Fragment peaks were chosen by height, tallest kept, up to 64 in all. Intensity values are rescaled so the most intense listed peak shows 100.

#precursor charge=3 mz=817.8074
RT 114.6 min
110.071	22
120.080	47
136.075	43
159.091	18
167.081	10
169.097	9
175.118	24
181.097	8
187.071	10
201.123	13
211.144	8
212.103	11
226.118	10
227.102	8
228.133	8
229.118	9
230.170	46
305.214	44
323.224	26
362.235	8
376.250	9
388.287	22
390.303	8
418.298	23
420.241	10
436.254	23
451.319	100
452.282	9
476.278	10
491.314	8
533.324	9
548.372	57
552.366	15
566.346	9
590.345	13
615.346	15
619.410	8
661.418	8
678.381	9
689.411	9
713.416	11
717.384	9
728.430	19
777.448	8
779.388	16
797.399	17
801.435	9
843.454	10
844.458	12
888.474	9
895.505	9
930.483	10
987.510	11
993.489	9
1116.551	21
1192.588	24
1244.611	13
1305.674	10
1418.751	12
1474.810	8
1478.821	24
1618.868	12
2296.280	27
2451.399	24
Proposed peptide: [+304.2071]-GNPSGIQPDLLISLTAPK[+304.2071] plus a sodium ion in place of a proton (+21.982 Da), site not determined
P(correct): 0.90
Source protein: NAD(P)H-hydrate epimerase (Naxe, Q8K4Z3)
Identified fragments:
110.071	22 = unknown
120.080	47 = unknown
136.075	43 = unknown
159.091	18 = unknown
167.081	10 = unknown
169.097	9 = unknown
175.118	24 = unknown
181.097	8 = unknown
187.071	10 = unknown
201.123	13 = unknown
211.144	8 = unknown
212.103	11 = unknown
226.118	10 = unknown
227.102	8 = unknown
228.133	8 = unknown
229.118	9 = unknown
230.170	46 = unknown
305.214	44 = whole tag
323.224	26 = unknown
362.235	8 = b1
376.250	9 = unknown
388.287	22 = unknown
390.303	8 = unknown
418.298	23 = unknown
420.241	10 = unknown
436.254	23 = unknown
451.319	100 = y1
452.282	9 = unknown
476.278	10 = b2
491.314	8 = unknown
533.324	9 = unknown
548.372	57 = y2
552.366	15 = unknown
566.346	9 = unknown
590.345	13 = unknown
615.346	15 = unknown
619.410	8 = y3
661.418	8 = unknown
678.381	9 = unknown
689.411	9 = unknown
713.416	11 = unknown
717.384	9 = b5
728.430	19 = unknown
777.448	8 = unknown
779.388	16 = unknown
797.399	17 = unknown
801.435	9 = unknown
843.454	10 = unknown
844.458	12 = unknown
888.474	9 = unknown
895.505	9 = unknown
930.483	10 = unknown
987.510	11 = unknown
993.489	9 = unknown
1116.551	21 = unknown
1192.588	24 = b9
1244.611	13 = unknown
1305.674	10 = b10
1418.751	12 = b11
1474.810	8 = unknown
1478.821	24 = unknown
1618.868	12 = b13
2296.280	27 = unknown
2451.399	24 = prec

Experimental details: Sample organism: Mus musculus. Sample conditions: material: chondrocytes; extract: total protein (unenriched); fraction: 03. Protease used: trypsin. What were the spectra measured on? Orbitrap Fusion Lumos.